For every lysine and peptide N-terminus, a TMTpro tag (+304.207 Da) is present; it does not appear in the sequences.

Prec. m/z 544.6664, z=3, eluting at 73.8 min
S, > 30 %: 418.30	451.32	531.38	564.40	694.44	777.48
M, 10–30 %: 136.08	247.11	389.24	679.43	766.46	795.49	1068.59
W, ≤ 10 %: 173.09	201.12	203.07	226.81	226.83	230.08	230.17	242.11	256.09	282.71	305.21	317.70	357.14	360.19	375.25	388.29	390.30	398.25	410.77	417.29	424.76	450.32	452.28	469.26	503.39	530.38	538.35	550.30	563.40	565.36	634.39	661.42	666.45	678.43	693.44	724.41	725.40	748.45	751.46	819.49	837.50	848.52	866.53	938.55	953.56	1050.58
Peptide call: LIYTASDLK, 99%
Modifications: only the fixed ones
Calculated mass: 1630.9791 Da
Explained intensity: 78%
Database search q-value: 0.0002
Order not shown by the fragments: none
Labelled peaks:
* 136.08 = Y immonium
* 173.09 = TA internal
* 203.07 = SD internal
* 282.71 = y(2)++
* 305.21 = whole tag
* 390.30 = a(1)
* 418.30 = b(1)
* 451.32 = y(1)
* 503.39 = a(2)
* 531.38 = b(2)
* 564.40 = y(2)
* 661.42 = y(3)-H2O
* 666.45 = a(3)
* 679.43 = y(3)
* 694.44 = b(3)
* 748.45 = y(4)-H2O
* 766.46 = y(4)
* 777.48 = b(4)-H2O
* 795.49 = b(4)
* 819.49 = y(5)-H2O
* 837.50 = y(5)
* 848.52 = b(5)-H2O
* 866.53 = b(5)
* 938.55 = y(6)
* 953.56 = b(6)
* 1050.58 = b(7)-H2O
* 1068.59 = b(7)

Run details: The enzyme used for digestion was trypsin. Mass spectrometer: Orbitrap Fusion Lumos.